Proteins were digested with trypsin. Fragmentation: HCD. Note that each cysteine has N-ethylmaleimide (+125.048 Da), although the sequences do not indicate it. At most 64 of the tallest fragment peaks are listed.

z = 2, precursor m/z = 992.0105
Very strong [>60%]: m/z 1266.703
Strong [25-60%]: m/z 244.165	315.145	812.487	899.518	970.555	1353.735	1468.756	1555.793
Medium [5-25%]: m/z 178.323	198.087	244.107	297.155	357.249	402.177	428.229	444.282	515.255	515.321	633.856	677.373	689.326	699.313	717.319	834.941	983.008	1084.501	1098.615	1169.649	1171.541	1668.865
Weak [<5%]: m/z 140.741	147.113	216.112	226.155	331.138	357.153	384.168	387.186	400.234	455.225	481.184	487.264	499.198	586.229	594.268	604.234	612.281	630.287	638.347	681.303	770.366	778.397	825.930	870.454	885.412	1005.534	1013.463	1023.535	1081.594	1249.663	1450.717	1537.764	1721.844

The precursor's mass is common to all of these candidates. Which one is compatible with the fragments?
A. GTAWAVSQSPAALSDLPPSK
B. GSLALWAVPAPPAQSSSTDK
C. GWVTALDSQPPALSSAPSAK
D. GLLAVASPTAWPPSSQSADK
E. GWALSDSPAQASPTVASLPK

E - GWALSDSPAQASPTVASLPK.

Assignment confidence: 99%
Explained peaks:
* 147.113 = y1
* 244.165 = y2
* 357.249 = y3
* 444.282 = y4
* 515.321 = y5
* 812.487 = y8
* 899.518 = y9
* 970.555 = y10
* 1098.615 = y11
* 1169.649 = y12
* 1266.703 = y13
* 633.856 = y13^2
* 1353.735 = y14
* 677.373 = y14^2
* 1468.756 = y15
* 1555.793 = y16
* 778.397 = y16^2
* 1668.865 = y17
* 834.941 = y17^2
* 870.454 = y18^2
* 244.107 = b2
* 315.145 = b3
* 428.229 = b4
* 630.287 = b6
* 717.319 = b7
* 885.412 = b9
* 1013.463 = b10
* 1084.501 = b11
* 1171.541 = b12
* 226.155 = y2-H2O
* 1081.594 = y11-NH3
* 825.930 = y17-H2O^2
* 612.281 = b6-H2O
* 699.313 = b7-H2O
* 1721.844 = b18-H2O
* 216.112 = a2
* 400.234 = a4
* 689.326 = a7
* 983.008 = parent-H2O^2
* 297.155 = int. PAQ
* 387.186 = int. ALSD
* 455.225 = int. PAQAS